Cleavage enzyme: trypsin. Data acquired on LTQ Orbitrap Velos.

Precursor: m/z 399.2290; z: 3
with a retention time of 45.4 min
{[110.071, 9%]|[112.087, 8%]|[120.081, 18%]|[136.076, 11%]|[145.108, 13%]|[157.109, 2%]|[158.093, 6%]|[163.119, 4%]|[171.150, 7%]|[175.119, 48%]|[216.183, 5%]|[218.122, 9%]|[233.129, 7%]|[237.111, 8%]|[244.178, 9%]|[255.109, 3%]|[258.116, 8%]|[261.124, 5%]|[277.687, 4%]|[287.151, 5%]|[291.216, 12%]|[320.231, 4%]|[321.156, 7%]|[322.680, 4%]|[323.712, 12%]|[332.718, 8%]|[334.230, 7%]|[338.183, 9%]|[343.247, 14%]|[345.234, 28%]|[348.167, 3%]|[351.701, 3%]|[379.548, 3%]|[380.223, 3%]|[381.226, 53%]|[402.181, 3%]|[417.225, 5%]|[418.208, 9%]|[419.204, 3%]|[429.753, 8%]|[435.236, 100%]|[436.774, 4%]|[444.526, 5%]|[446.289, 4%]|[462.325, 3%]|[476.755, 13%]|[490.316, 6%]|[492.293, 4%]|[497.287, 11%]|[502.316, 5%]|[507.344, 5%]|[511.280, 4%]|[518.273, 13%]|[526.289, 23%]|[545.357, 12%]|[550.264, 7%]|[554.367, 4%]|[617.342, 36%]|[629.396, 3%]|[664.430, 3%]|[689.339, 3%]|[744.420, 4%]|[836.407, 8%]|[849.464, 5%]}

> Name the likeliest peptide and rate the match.
[iTRAQ4plex]-VVFRDPYR
Confidence in the match: 0.99
Alternative assignments: none in contention

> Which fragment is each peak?
imm R-17 (112.087) | imm F (120.081) | imm Y (136.076) | whole tag (145.108) | y1-18 (157.109) | y1-17 (158.093) | y1 (175.119) | a1 (216.183) | y3^2+ (218.122) | int. PY-28 (233.129) | b1 (244.178) | int. PY (261.124) | y2-17 (321.156) | b4^2+ (323.712) | y2 (338.183) | b2 (343.247) | b5^2+ (381.226) | y3-18 (417.225) | y3-17 (418.208) | int. FRD (419.204) | b6^2+ (429.753) | y3 (435.236) | a3 (462.325) | y7^2+ (476.755) | b3 (490.316) | b7^2+ (511.280) | int. VFRD (518.273) | y4 (550.264) | b4-17 (629.396) | y5-17 (689.339) | b5-17 (744.420) | y6-17 (836.407)